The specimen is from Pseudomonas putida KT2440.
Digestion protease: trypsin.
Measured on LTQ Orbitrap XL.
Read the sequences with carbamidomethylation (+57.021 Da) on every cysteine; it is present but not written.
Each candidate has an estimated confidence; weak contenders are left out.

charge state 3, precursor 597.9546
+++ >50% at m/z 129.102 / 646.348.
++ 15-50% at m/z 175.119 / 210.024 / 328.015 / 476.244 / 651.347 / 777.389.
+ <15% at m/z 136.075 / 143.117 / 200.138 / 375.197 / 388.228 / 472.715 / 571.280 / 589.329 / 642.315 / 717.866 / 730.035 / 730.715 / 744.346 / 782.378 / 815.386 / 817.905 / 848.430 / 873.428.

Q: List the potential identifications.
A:
1. TADKAADAAEAMGITAER (99%)

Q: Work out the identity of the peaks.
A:
- 175.119: y1
- 200.138: KA internal
- 375.197: y3
- 472.715: b10^2+
- 476.244: y4
- 589.329: y5
- 646.348: y6
- 744.346: b8
- 777.389: y7
- 815.386: b9
- 848.430: y8

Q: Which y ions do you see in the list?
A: y1, y3, y4, y5, y6, y7 and y8.

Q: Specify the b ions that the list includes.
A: b8, b9 and b10.

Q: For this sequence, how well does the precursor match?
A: The calculated m/z comes out at 597.9562, for an error of -2.7 ppm.